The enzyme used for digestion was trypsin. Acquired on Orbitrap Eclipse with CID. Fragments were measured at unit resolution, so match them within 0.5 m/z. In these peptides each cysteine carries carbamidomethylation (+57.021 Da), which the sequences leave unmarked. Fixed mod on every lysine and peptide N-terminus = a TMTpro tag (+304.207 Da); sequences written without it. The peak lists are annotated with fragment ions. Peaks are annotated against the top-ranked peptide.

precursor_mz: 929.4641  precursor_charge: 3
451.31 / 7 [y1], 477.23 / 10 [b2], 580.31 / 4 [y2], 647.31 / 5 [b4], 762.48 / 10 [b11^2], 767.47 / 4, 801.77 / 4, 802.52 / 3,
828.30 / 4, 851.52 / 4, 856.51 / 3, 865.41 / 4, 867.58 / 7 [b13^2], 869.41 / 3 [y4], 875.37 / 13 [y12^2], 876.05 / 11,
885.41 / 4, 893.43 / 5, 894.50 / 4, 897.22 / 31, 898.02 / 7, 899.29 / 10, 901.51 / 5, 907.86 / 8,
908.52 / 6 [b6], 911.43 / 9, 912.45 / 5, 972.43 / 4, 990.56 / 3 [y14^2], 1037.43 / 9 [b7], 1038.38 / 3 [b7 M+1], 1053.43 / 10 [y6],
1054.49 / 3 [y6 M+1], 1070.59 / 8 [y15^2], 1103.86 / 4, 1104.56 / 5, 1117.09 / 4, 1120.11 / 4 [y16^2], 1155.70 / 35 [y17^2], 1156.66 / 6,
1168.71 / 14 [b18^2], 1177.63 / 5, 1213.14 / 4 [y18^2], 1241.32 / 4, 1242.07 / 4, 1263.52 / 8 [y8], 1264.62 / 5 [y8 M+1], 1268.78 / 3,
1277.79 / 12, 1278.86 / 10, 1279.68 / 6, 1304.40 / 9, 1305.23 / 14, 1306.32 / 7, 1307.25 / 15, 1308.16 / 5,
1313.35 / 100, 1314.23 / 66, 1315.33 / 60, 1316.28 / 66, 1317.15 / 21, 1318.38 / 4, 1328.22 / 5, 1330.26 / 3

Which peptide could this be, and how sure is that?
GDAVCTESGWRPLPSCEEK (99%)

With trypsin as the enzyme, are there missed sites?
No missed sites.

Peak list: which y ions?
y1, y2, y4, y6, y8, y12, y14, y15, y16, y17 and y18.

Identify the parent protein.
Complement factor H (CFH, P08603), residues 247 to 265.